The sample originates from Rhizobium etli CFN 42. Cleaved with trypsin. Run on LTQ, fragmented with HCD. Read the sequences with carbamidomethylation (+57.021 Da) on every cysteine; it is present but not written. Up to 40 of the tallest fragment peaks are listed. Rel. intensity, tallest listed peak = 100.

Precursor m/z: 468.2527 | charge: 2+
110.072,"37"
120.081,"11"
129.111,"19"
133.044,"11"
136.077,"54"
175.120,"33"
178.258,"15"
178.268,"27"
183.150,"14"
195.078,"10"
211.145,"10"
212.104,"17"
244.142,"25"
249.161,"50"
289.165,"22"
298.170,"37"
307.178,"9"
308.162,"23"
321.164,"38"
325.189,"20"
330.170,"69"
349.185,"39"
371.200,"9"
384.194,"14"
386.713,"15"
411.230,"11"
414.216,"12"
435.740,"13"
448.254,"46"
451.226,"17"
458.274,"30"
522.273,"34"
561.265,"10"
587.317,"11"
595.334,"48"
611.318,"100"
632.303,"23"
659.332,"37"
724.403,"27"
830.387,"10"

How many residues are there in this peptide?
It has 8 residues.

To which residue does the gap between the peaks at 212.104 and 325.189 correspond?
Observed 113.085, residue mass 113.084, matched to leucine or isoleucine (L/I).

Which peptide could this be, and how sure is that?
  NPLYVSSR	0.99

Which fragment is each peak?
136.08 [Y immonium]; 175.12 [y1]; 183.15 [int PL-CO]; 195.08 [b2-NH3]; 211.15 [int PL]; 212.10 [b2]; 244.14 [y2-H2O]; 307.18 [b3-H2O]; 308.16 [b3-NH3]; 325.19 [b3]; 349.19 [y3]; 411.23 [y7++]; 448.25 [y4]; 587.32 [b5]; 611.32 [y5]; 724.40 [y6]